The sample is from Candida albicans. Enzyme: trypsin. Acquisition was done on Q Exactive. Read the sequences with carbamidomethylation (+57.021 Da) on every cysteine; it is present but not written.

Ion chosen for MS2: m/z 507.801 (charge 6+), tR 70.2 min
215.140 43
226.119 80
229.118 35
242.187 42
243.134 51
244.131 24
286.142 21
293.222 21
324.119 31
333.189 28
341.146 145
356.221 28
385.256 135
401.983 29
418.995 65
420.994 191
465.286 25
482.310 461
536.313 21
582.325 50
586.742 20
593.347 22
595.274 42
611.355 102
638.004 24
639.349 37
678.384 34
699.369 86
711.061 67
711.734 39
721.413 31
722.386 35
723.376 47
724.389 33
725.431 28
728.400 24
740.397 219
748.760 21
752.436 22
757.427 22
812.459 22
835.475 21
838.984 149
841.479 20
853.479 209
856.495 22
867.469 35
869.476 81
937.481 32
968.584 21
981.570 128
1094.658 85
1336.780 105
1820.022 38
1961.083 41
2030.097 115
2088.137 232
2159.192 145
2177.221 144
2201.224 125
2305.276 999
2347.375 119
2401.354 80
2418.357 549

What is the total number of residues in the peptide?
Length: 26 residues.

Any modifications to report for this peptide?
Negative.

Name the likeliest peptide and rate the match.
LKPQDLGIDKIENKLEILKIEEPPIR, probability 0.99

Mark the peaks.
- b2, 242.187
- int. DLG, 286.142
- int. PQD, 341.146
- int. LEI, 356.221
- y3, 385.256
- y4-17, 465.286
- y4, 482.310
- b5, 582.325
- y5-18, 593.347
- y5, 611.355
- b6-17, 678.384
- y6-18, 722.386
- y6-17, 723.376
- b13-17^2, 724.389
- y12^2, 725.431
- y6, 740.397
- b7, 752.436
- y7-18, 835.475
- y7, 853.479
- y8, 981.570
- y9, 1094.658
- y11, 1336.780
- y18, 2177.221
- y20, 2347.375